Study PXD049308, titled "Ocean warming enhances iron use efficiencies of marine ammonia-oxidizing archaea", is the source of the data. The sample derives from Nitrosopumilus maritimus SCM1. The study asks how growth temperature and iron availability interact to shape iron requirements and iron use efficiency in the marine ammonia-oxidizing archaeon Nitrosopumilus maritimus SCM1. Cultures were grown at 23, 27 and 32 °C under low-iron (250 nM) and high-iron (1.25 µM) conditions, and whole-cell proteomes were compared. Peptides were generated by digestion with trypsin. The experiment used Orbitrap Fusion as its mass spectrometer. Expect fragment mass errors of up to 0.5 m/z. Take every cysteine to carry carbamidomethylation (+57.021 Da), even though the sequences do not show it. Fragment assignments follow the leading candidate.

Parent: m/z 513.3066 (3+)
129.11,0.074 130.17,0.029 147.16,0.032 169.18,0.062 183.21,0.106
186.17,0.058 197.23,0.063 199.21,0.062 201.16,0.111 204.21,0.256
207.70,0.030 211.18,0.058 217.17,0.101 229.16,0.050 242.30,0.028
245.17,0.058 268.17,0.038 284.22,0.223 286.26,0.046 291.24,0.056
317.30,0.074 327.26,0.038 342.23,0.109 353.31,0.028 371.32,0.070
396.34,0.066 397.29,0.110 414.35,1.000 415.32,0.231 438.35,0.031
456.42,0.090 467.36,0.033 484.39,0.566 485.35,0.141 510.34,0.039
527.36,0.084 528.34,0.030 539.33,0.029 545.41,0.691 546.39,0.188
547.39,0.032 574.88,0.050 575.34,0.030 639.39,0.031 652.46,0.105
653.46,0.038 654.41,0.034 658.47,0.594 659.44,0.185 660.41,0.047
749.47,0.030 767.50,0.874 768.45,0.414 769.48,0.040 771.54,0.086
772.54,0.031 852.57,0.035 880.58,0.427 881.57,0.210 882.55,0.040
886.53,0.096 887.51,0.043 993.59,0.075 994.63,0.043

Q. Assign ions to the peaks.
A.
* 147.16 = y1 +K
* 204.21 = y2 +G
* 317.30 = y3 +I
* 414.35 = y4 +P
* 207.70 = y4 2+
* 545.41 = y5 +M
* 658.47 = y6 +I
* 771.54 = y7 +I
* 886.53 = y8 +D
* 242.30 = b2 +KI
* 371.32 = b3 +E
* 484.39 = b4 +I
* 291.24 = b5 2+ +P
* 652.46 = b6 +A
* 767.50 = b7 +D
* 880.58 = b8 +I
* 993.59 = b9 +I
* 396.34 = y4-H2O
* 397.29 = y4-NH3
* 527.36 = y5-H2O
* 353.31 = b3-H2O
* 467.36 = b4-NH3
* 749.47 = b7-H2O
* 456.42 = a4
* 415.32 = y4 M+1
* 485.35 = b4 M+1
* 546.39 = y5 M+1
* 653.46 = b6 M+1
* 659.44 = y6 M+1
* 768.45 = b7 M+1
* 772.54 = y7 M+1
* 881.57 = b8 M+1
* 887.51 = y8 M+1
* 994.63 = b9 M+1

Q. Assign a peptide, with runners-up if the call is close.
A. KIEIPADIIMPIGK 99%